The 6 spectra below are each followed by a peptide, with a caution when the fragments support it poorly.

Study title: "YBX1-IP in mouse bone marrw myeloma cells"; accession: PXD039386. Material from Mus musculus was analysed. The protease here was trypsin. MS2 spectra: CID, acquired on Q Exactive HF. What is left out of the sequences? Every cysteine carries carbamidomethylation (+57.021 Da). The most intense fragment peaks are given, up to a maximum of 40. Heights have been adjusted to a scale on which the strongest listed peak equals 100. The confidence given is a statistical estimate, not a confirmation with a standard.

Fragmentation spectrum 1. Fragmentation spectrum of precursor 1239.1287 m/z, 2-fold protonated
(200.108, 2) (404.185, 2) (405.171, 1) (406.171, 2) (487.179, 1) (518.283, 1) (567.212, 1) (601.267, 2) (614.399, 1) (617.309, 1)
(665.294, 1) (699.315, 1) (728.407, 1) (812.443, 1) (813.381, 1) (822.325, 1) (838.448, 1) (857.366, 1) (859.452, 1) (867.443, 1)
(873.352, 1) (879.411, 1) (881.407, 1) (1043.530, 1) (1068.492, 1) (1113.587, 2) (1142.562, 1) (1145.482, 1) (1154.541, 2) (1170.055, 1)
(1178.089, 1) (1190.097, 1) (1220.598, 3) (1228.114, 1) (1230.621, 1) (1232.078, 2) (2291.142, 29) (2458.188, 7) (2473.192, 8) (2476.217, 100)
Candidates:
1. SVPADEGNSPLSPLAWQPLENQK | toss-up
Assigned peaks: 2291.142 (y21), 1154.541 (b12), 1113.587 (y9), 728.407 (y6), 838.448 (y7-18), 1230.621 (p-17^2), 857.366 (b9)

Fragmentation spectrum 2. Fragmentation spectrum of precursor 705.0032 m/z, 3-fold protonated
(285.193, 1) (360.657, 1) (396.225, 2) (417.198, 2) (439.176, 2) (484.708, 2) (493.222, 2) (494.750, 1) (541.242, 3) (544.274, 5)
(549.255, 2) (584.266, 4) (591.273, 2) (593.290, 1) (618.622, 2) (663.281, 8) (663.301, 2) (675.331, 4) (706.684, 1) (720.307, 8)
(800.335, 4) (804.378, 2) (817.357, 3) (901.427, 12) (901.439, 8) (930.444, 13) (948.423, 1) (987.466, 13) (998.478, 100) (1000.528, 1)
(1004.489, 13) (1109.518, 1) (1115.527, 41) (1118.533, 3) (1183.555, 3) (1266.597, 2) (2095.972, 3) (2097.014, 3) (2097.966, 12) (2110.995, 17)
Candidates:
1. GGGHEPQGPLGQPPEEELER | very likely
Mods: none
Precursor error: +0.3 ppm
Explained intensity: 69%
Protein: Thyroid receptor-interacting protein 6 (Trip6, Q9Z1Y4)
Protein's organism: Mus musculus
Assigned peaks: 998.478 (y8), 1115.527 (b12), 930.444 (b10), 987.466 (b11), 901.427 (y7), 663.281 (b7), 720.307 (b8), 800.335 (b9-17), 675.331 (y5), 817.357 (b9), 1183.555 (y10), 549.255 (b12-18^2), 804.378 (y6), 396.225 (int(QGPL)), 1109.518 (y9-17), 360.657 (b8^2)

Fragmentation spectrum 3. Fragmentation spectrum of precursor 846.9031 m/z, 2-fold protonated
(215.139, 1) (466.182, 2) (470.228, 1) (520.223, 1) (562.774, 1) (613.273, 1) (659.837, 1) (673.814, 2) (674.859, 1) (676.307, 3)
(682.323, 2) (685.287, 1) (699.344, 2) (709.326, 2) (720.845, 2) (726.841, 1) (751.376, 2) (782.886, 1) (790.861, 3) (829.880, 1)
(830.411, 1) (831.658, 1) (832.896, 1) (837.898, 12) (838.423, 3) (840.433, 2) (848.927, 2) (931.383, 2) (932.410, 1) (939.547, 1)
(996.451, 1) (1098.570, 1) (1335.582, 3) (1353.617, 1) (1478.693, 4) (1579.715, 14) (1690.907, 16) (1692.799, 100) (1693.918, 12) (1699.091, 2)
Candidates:
1. ELVQQYHQFQCGR | likely
Assigned peaks: 1692.799 (p), 837.898 (p-18^2), 676.307 (y10^2), 520.223 (y4), 932.410 (y7), 215.139 (a2)

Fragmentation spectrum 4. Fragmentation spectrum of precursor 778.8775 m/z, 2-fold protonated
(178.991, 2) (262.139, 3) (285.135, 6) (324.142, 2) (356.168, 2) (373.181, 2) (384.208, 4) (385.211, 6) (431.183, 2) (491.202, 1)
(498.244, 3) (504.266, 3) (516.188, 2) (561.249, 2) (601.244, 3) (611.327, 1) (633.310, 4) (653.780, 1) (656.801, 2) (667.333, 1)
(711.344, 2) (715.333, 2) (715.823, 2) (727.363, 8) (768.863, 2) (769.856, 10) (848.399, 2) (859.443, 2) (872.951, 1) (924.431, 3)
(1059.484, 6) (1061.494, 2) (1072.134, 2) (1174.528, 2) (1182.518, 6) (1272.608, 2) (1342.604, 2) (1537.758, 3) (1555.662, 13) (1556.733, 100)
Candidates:
1. HFVNPNSQEEIDK | near certain
Mods: none
Precursor error: +8.8 ppm
Explained intensity: 59%
Protein: 3222402P14Rik protein (Ppp2r3a, B2RXC8)
Protein's organism: Mus musculus
Assigned peaks: 1556.733 (p), 285.135 (b2), 1182.518 (b10), 633.310 (y5), 924.431 (b8), 262.139 (y2), 498.244 (b4), 504.266 (y4), 1272.608 (y11), 848.399 (y7)

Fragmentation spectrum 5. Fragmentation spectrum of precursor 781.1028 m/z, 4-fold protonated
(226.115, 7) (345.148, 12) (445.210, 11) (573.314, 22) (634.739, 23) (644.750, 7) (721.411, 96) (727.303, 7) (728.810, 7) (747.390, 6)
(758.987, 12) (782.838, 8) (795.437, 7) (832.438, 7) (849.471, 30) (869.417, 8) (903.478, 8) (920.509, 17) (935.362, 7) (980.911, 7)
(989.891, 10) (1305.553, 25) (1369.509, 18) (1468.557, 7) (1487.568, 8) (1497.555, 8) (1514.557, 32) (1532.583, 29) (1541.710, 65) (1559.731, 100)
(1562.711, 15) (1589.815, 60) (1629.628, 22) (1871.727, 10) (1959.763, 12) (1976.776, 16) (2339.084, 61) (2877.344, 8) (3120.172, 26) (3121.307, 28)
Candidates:
1. EDSSGM[Oxidation]HHENQTYPPYSPQAQPQAIHR | very likely
Mods: oxidation on M6
Precursor error: +2.5 ppm
Explained intensity: 48%
Protein: Tight junction protein 1 (Tjp1, P39447)
Protein's organism: Mus musculus
Assigned peaks: 721.411 (y6), 1589.815 (y14), 1514.557 (b13-18), 849.471 (y7), 1532.583 (b13), 634.739 (b11^2), 573.314 (y10^2), 1629.628 (b14), 1369.509 (b12), 920.509 (y8), 1976.776 (b17), 1959.763 (b17-17), 445.210 (int(PPYS)), 1871.727 (b16-18), 903.478 (y8-17), 2877.344 (y25), 832.438 (y7-17)

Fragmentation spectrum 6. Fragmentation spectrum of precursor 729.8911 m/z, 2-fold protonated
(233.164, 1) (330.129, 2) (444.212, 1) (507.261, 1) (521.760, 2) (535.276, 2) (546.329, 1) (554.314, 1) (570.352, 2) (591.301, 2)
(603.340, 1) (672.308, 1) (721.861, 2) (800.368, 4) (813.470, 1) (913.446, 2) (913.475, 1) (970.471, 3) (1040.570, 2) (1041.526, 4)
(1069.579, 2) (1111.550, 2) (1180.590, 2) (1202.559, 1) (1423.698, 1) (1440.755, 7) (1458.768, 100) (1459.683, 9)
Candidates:
1. RWEEAQLGAASLK | very likely
Mods: none
Precursor error: +3.4 ppm
Explained intensity: 72%
Assigned peaks: 1458.768 (p), 800.368 (b6), 1041.526 (b9), 970.471 (b8), 913.446 (b7), 546.329 (y6), 672.308 (b5)